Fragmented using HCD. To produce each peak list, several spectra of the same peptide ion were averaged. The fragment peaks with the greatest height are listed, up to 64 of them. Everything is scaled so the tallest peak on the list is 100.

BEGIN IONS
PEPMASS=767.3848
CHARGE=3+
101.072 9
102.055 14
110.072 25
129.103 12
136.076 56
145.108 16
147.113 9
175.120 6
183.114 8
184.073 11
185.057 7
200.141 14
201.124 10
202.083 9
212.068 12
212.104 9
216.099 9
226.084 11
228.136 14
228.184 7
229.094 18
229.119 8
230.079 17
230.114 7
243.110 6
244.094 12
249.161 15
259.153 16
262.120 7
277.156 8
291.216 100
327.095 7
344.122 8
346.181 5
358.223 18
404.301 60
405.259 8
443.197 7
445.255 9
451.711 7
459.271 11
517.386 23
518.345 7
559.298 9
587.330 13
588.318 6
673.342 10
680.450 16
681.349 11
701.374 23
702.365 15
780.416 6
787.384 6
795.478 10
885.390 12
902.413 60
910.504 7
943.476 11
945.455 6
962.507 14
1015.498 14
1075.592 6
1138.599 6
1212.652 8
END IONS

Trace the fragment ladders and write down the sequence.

At charge 3+, a precursor m/z of 767.3848 gives a neutral mass of 2299.133 Da.

y series read C-terminus first; origin at water plus a proton (19.018):
y1 291.216: +272.198 = K(+144.10)
y2 404.301: +113.085 = L/I
y3 517.386: +113.085 = L/I
y4 680.450: +163.064 = Y
y5 795.478: +115.028 = D
y6 910.504: +115.026 = D
y8 1138.599: +228.095 = a gap that may be D + L/I, or E + V, or M + P, or N + N (this step gives no order)
Final y -> MH+: 1161.54 = an unresolved gap

b ions, from the N-terminus, starting at a proton (1.007):
b1 259.153: +258.146 = N with the terminal +144.10
b2 358.223: +99.070 = V
b3 445.255: +87.032 = S
b4 559.298: +114.043 = N
b5 673.342: +114.044 = N
b6 787.384: +114.042 = N
b7 902.413: +115.029 = D
b8 1015.498: +113.085 = L/I

The complement of y 1138.599 lies 147.05 from b 1015.498: F

Combined: (itraq4)-NVSNNNDLF[gap 228.095]DDYLLK(itraq4). These steps give only the mass of each gap. L = Leu or Ile.

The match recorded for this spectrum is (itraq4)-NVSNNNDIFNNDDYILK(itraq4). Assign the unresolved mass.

Gap 228.095 -> NN (228.086)
Total: 2299.132 Da calculated, 2299.133 Da from the precursor.

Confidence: almost certain
Marked peaks: imm. Y 136.076 | intact tag 145.108 | internal SN-H2O 184.073 | internal DI-CO 201.124 | internal SN 202.083 | internal NN 229.094 | internal DI 229.119 | internal ND 230.079 | internal YI-CO 249.161 | b1 259.153 | internal FN 262.120 | internal YI 277.156 | y1 291.216 | internal NND 344.122 | b2 358.223 | y2 404.301 | b3 445.255 | y3 517.386 | b4 559.298 | b5 673.342 | y4 680.450 | y16+++ 681.349 | b6 787.384 | y5 795.478 | b7-NH3 885.390 | b7 902.413 | y6 910.504 | b8 1015.498 | y8 1138.599